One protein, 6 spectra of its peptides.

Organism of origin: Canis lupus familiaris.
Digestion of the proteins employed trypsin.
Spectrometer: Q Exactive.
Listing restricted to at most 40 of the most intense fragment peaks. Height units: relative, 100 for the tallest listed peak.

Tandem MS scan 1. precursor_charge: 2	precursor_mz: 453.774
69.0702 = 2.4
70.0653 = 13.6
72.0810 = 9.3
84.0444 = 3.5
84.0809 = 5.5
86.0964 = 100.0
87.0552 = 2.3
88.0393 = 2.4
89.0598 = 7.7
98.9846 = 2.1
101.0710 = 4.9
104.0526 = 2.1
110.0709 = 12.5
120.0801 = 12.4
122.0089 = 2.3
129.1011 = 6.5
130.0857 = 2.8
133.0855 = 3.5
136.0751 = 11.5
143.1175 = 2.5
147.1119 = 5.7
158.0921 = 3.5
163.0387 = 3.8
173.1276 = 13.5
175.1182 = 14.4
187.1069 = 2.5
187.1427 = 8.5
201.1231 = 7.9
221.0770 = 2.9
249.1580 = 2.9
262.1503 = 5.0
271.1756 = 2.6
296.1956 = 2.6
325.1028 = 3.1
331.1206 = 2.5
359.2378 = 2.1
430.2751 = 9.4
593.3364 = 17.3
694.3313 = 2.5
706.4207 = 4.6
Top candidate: LSIYAALR (firm, 99%)
Fragment assignments: 175.1182 (y1+), 359.2378 (y3+), 430.2751 (y4+), 593.3364 (y5+), 706.4207 (y6+), 201.1231 (b2+), 158.0921 (y1-NH3+), 271.1756 (y2-NH3+), 296.1956 (b3-H2O+), 173.1276 (a2+), 86.0964 (Imm-L/I), 136.0751 (Imm-Y)

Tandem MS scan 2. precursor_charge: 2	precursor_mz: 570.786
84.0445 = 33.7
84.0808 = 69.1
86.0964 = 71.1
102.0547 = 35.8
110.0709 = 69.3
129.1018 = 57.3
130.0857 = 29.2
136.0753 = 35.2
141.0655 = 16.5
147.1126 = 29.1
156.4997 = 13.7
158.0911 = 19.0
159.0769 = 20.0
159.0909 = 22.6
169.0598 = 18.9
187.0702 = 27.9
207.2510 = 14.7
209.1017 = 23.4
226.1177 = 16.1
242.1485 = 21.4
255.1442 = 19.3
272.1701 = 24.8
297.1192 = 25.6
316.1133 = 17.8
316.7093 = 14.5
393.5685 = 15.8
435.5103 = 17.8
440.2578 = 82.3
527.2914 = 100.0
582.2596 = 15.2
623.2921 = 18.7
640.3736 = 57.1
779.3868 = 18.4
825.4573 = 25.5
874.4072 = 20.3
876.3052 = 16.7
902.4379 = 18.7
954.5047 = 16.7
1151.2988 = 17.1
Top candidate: ADEGQLSPAPR (firm, 99%)
Fragment assignments: 272.1701 (y2+), 440.2578 (y4+), 527.2914 (y5+), 640.3736 (y6+), 825.4573 (y8+), 954.5047 (y9+), 187.0702 (b2+), 316.1133 (b3+), 158.0911 (y1-NH3+), 255.1442 (y2-NH3+), 169.0598 (b2-H2O+), 159.0769 (a2+), 242.1485 (QL internal), 84.0445 (Imm-E-H2O), 86.0964 (Imm-L/I), 102.0547 (Imm-E)

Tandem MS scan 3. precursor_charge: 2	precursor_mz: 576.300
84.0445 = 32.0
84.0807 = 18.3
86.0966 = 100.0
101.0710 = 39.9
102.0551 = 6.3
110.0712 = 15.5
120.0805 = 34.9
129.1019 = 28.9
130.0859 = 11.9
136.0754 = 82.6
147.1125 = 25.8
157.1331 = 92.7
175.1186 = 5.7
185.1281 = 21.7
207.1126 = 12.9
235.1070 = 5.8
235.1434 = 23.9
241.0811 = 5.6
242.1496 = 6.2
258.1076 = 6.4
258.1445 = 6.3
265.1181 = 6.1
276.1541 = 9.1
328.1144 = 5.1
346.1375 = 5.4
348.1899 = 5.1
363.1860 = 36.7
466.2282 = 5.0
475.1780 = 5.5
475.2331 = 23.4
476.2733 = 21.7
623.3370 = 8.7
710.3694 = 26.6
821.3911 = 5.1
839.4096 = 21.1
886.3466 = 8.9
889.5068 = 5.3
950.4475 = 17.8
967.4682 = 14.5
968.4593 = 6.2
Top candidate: ALQESFLSEK (firm, 99%)
Fragment assignments: 147.1125 (y1+), 276.1541 (y2+), 363.1860 (y3+), 476.2733 (y4+), 623.3370 (y5+), 710.3694 (y6+), 839.4096 (y7+), 967.4682 (y8+), 185.1281 (b2+), 129.1019 (y1-H2O+), 130.0859 (y1-NH3+), 258.1445 (y2-H2O+), 950.4475 (y8-NH3+), 475.2331 (y8-H2O++), 157.1331 (a2+), 207.1126 (SF-CO internal), 235.1070 (SF internal), 242.1496 (LQ internal), 258.1076 (QE internal), 348.1899 (SFL internal), 84.0445 (Imm-E-H2O), 84.0807 (Imm-K-NH3), 86.0966 (Imm-L/I), 101.0710 (Imm-Q), 102.0551 (Imm-E), 120.0805 (Imm-F)

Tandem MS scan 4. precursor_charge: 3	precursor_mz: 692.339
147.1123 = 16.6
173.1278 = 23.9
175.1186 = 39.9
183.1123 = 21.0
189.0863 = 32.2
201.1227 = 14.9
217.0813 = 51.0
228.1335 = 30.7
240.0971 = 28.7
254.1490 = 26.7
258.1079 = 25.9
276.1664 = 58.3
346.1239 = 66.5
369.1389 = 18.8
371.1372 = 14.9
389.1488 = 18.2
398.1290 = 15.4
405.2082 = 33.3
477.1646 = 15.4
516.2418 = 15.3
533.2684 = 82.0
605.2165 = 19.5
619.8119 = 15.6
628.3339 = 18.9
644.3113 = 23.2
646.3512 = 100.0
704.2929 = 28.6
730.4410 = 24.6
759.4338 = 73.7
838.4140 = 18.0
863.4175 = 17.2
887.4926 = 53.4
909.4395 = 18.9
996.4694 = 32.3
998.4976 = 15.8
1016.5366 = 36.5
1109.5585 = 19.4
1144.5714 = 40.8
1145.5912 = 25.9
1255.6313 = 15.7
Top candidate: SEEMQVVQQEQLLQETR (firm, 99%)
Fragment assignments: 175.1186 (y1+), 276.1664 (y2+), 405.2082 (y3+), 533.2684 (y4+), 646.3512 (y5+), 759.4338 (y6+), 887.4926 (y7+), 1016.5366 (y8+), 217.0813 (b2+), 346.1239 (b3+), 477.1646 (b4+), 605.2165 (b5+), 704.2929 (b6+), 516.2418 (y4-NH3+), 628.3339 (y5-H2O+), 1255.6313 (y10-NH3+), 189.0863 (a2+), 228.1335 (QV internal), 240.0971 (QE-H2O internal), 258.1079 (QE internal), 371.1372 (EMQ-H2O internal), 389.1488 (EMQ internal)

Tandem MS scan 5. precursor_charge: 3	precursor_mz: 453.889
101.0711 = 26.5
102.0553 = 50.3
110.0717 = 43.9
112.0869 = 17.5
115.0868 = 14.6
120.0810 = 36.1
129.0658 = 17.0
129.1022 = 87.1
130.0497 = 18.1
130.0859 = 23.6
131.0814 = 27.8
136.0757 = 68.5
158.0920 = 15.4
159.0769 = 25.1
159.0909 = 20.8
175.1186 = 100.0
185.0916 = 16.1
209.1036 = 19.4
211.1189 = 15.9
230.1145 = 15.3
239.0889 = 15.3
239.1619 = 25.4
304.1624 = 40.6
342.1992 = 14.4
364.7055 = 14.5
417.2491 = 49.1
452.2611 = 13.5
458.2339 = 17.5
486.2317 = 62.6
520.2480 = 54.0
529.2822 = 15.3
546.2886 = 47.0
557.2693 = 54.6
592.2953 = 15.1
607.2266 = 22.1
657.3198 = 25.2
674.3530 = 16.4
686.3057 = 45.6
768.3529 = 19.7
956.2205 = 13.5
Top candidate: AREEAEQELER (firm, 99%)
Fragment assignments: 175.1186 (y1+), 304.1624 (y2+), 417.2491 (y3+), 546.2886 (y4+), 674.3530 (y5+), 486.2317 (b4+), 557.2693 (b5+), 686.3057 (b6+), 158.0920 (y1-NH3+), 657.3198 (y5-NH3+), 211.1189 (b2-NH3+), 520.2480 (b9-NH3++), 458.2339 (a4+), 101.0711 (Imm-Q), 102.0553 (Imm-E), 112.0869 (Imm-R-NH3)

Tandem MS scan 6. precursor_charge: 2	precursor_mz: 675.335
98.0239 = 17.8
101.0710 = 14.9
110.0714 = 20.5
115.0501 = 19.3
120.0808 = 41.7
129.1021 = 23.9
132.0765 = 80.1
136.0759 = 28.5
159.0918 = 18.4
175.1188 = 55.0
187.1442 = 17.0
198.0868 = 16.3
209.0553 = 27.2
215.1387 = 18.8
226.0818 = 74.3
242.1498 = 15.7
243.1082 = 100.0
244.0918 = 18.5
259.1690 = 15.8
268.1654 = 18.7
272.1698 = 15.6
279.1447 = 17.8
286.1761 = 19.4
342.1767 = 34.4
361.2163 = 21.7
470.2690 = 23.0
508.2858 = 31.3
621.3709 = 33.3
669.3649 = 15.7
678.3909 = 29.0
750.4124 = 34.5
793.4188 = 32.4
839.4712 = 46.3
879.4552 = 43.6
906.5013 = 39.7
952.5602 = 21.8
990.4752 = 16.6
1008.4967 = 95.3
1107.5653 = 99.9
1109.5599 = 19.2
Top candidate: NQVEEELFSVR (firm, 99%)
Fragment assignments: 175.1188 (y1+), 361.2163 (y3+), 508.2858 (y4+), 621.3709 (y5+), 750.4124 (y6+), 879.4552 (y7+), 1008.4967 (y8+), 1107.5653 (y9+), 243.1082 (b2+), 342.1767 (b3+), 226.0818 (b2-NH3+), 101.0710 (Imm-Q), 120.0808 (Imm-F)

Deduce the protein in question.
Plectin (PLEC, A0A8I3N0L9).